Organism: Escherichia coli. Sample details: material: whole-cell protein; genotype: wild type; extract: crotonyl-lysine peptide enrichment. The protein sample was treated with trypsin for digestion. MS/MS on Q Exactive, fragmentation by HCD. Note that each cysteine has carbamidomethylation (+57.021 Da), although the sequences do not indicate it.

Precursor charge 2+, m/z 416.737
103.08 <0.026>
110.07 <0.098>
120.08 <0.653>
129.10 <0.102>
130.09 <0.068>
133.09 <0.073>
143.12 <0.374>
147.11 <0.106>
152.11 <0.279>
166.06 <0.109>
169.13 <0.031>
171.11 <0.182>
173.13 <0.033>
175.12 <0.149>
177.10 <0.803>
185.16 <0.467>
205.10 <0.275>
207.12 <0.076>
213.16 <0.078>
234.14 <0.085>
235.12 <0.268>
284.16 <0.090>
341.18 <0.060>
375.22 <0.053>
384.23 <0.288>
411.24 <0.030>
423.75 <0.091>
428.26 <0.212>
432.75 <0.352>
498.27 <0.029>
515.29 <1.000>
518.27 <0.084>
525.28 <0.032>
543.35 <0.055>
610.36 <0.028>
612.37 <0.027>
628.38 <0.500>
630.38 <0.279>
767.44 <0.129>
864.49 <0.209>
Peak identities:
mz,ion
515.29,y4
177.10,a2
120.08,immonium F
628.38,y5
205.10,b2
428.26,y3
175.12,y1
341.18,SGK(cr) internal
498.27,y4-NH3
610.36,y5-H2O
Shortlist:
#1 GFLSGK(cr)R	98%
Matched intensity: 47% | From protein: Enoyl-[acyl-carrier-protein] reductase [NADH] FabI (fabI, P0AEK5) | Location: 2-8 | Taxon: Escherichia coli | Neutral mass: 831.459 Da